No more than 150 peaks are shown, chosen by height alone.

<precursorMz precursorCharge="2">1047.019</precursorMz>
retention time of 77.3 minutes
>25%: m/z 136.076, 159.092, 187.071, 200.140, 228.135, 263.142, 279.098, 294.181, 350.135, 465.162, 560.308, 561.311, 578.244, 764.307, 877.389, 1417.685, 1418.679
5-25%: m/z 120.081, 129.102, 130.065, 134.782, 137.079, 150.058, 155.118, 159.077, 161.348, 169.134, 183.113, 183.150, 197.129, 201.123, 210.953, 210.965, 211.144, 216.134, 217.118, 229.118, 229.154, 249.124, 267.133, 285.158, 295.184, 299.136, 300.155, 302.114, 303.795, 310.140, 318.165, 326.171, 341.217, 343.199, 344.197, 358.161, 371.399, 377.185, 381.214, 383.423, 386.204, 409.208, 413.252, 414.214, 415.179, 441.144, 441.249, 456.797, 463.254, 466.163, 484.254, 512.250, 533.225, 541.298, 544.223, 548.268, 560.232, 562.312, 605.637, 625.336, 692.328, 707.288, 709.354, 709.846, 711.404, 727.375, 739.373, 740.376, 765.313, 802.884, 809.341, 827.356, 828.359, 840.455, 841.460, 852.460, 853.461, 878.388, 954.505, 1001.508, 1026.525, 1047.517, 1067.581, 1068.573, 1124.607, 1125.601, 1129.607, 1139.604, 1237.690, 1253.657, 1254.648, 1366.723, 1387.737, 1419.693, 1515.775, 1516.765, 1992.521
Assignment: DAYDIEGISKPLDWINIM (near certain)
Chemical formula: C95H145N21O30S
Theoretical neutral mass: 2092.0187 Da
Matched intensity: 39%
Measured neutral mass: 2092.023 Da
Stretches of unproven order: D1-A2, P11-D13, W14-I15
Assignments: [(136.076, "Y immonium"), (137.079, "Y immonium isotope"), (150.058, "y1"), (159.077, "a2"), (159.092, "W immonium"), (187.071, "b2"), (263.142, "y2"), (300.155, "int(IEG)"), (326.171, "int(PLD)"), (341.217, "int(INI)"), (350.135, "b3"), (358.161, "int(DIE)"), (377.185, "y3"), (414.214, "int(WIN)"), (415.179, "int(DIEG)"), (465.162, "b4"), (466.163, "b4 isotope"), (512.250, "int(PLDW)"), (560.232, "b5-H2O"), (578.244, "b5"), (625.336, "int(PLDWI)"), (707.288, "b6"), (739.373, "int(PLDWIN)"), (740.376, "int(PLDWIN) isotope"), (764.307, "b7"), (765.313, "b7 isotope"), (877.389, "b8"), (878.388, "b8 isotope"), (1001.508, "y8"), (1129.607, "y9"), (1417.685, "b13"), (1418.679, "b13 isotope"), (1419.693, "b13 2nd isotope"), (1515.775, "y13")]

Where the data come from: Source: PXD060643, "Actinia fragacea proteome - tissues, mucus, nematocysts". Sample from Actinia fragacea. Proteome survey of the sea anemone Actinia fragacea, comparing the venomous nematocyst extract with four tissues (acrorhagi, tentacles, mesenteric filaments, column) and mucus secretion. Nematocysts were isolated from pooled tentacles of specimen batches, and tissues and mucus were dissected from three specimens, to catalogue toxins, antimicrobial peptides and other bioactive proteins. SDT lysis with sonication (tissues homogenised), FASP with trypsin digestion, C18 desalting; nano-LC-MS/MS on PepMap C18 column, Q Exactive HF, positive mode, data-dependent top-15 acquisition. The enzyme used for digestion was trypsin. For these measurements the instrument was Q Exactive HF and fragmentation was done by HCD.